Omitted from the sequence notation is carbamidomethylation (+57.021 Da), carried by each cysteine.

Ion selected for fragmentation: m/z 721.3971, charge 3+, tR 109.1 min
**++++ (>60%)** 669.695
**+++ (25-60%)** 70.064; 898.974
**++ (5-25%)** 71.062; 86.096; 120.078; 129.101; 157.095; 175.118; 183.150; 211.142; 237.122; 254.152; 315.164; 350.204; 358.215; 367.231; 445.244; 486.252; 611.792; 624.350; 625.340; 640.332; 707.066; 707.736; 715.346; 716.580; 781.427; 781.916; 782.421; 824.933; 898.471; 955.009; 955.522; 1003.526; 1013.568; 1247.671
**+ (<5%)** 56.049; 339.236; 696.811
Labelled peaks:
70.064: imm P
86.096: imm L/I
120.078: imm F
129.101: a1+
157.095: b1+
175.118: y1+
183.150: PI-CO internal
211.142: PI internal
254.152: b2+
315.164: GSGL internal
339.236: a3+
367.231: b3+
445.244: PIFS internal
624.350: y11++
640.332: b6-H2O+
781.427: y15++
781.916: b15++
782.421: b15++ iso1
824.933: y16++
898.471: y17++
898.974: y17++ iso1
955.009: y18++
1003.526: y19++
1013.568: y9+
1247.671: y11+
Best match: [Carbamyl]-LPIFSGSGLPHNDLALQIAR (less likely, 35%)

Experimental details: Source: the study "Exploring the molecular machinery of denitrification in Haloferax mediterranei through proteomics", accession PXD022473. The sample analysed here came from Haloferax mediterranei ATCC 33500. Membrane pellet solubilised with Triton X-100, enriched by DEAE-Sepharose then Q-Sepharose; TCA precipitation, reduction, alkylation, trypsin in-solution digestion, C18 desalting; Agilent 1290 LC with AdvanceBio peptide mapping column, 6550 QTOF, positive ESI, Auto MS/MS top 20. Conditions of this sample: strain: R-4 (ATCC 33500); material: membrane fraction (detergent micelles); genotype: wild type; treatment: anaerobic with 50 mM nitrate (denitrifying); time: 6 days anaerobic incubation; medium: 20% salt water with 0.5% yeast extract; extract: Triton X-100 solubilised membrane proteins; method: reversed-phase peptide LC, positive ESI QTOF, Auto MS/MS. Digested with trypsin. Tandem mass spectra were obtained by CID.